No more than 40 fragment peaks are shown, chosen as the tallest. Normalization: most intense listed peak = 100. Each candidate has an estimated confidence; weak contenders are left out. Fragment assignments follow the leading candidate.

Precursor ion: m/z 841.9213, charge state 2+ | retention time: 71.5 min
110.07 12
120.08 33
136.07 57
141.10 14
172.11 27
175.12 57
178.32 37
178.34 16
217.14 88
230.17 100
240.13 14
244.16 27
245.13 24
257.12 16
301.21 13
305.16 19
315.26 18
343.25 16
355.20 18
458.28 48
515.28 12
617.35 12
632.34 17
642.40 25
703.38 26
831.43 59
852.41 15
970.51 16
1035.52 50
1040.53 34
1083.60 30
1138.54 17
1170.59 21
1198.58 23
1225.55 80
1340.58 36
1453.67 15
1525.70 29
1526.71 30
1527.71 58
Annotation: 120.08 [F immonium]; 136.07 [Y immonium]; 175.12 [y1]; 230.17 [tag ion]; 305.16 [y2-NH3]; 315.26 [a1]; 343.25 [b1]; 458.28 [b2]; 632.34 [b4]; 703.38 [b5]; 831.43 [b6]; 852.41 [y6]; 1035.52 [b8]; 1170.59 [a9]; 1198.58 [b9]; 1225.55 [y10]; 1340.58 [y11]
ID: (+229.16)-LDSSAQFGYYFR [99%]
Formula: C76[13C]4H112N17[15N]O22
Mass error: -1.3 ppm
Share of listed intensity explained: 54%
Bonds covered: 8 of 11
Source protein: DNA mismatch repair protein Msh2 (MSH2, P43246)
Location: 513-524
Neutral mass: 1681.828 Da
Residues the ladder does not order: F7-G8, Y10-F11

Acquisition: This sample is of Homo sapiens origin. The sample: material: cultured cells. Proteolysis: trypsin. Which instrument and fragmentation? Orbitrap Fusion Lumos and HCD.